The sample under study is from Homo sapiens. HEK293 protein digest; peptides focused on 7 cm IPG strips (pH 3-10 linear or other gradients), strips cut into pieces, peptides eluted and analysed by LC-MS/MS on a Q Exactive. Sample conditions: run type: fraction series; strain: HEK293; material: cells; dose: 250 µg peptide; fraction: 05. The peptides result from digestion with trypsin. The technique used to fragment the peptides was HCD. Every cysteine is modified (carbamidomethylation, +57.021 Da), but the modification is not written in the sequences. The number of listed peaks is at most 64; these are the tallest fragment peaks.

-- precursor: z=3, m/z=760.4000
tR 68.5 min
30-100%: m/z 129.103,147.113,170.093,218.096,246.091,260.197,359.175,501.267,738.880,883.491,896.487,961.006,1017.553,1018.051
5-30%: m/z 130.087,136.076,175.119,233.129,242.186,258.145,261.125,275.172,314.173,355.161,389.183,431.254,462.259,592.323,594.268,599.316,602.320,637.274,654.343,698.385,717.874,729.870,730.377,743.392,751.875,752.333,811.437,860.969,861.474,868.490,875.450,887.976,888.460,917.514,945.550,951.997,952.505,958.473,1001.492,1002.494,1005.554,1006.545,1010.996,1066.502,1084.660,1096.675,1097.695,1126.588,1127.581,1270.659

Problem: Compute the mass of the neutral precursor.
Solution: From (m/z − 1.00728) × 3 we get 2278.178 Da.

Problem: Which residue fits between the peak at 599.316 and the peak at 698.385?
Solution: The difference is 99.069, which corresponds to valine (V), residue mass 99.068.

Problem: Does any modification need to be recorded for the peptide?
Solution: None to report.

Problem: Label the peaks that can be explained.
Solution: [(147.113, "y1"), (260.197, "y2"), (462.259, "y4"), (599.316, "y5"), (698.385, "y6"), (868.490, "y8"), (1005.554, "y9"), (1270.659, "y11"), (811.437, "y14²⁺"), (860.969, "y15²⁺"), (896.487, "y16²⁺"), (961.006, "y17²⁺"), (1017.553, "y18²⁺"), (246.091, "b2"), (359.175, "b3"), (129.103, "y1-H2O"), (130.087, "y1-NH3"), (242.186, "y2-H2O"), (887.976, "y16-NH3²⁺"), (951.997, "y17-H2O²⁺"), (1001.492, "b18-H2O²⁺"), (218.096, "a2"), (314.173, "internal LEA"), (861.474, "y15²⁺ M+1"), (952.505, "y17-H2O²⁺ M+1"), (1018.051, "y18²⁺ M+1")]

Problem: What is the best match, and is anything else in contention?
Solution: NMLEAVHTIHQHGIVHSDLK
ID confidence: good, 90%